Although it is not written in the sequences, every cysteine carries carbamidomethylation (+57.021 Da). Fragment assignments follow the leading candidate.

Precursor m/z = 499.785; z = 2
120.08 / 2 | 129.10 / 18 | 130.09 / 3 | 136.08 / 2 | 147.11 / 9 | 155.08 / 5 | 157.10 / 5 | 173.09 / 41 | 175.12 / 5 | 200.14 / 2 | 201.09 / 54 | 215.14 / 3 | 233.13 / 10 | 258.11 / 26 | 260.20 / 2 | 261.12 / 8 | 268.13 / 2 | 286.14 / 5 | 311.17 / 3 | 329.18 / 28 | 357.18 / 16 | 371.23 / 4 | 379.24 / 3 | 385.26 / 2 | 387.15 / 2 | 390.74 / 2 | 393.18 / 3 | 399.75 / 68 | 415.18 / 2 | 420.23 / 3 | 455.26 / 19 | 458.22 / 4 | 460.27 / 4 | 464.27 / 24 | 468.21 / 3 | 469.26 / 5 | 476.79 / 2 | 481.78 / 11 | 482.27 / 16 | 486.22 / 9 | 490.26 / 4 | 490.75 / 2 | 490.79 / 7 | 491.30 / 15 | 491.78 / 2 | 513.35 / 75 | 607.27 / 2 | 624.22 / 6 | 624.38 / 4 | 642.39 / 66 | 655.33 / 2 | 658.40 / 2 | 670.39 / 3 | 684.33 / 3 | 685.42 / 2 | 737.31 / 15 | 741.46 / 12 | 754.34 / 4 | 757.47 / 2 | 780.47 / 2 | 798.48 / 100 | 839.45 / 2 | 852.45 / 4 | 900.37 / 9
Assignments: y1 at 147.11; y2 at 260.20; y4 at 513.35; y5 at 642.39; y6 at 741.46; y6^2 at 371.23; y7 at 798.48; y7^2 at 399.75; y8^2 at 464.27; b2 at 201.09; b3 at 258.11; b4 at 357.18; b5 at 486.22; b8 at 852.45; y1-18 at 129.10; y1-17 at 130.09; y5-18 at 624.38; y7-18 at 780.47; y7-18^2 at 390.74; y8-18^2 at 455.26; b5-18 at 468.21; a2 at 173.09; a4 at 329.18; a5 at 458.22; int GV at 157.10; int EGV-18 at 268.13; int EGV at 286.14; int EGVE at 415.18
Assignment: AEGVEPRLK (prob. 0.99)
Theoretical neutral mass: 997.5556 Da | Share of listed intensity explained: 78% | Order not shown by the fragments: P6-R7

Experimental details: Sample conditions: run type: standard. Peptides were fragmented with HCD. Origin: chemical peptide synthesis.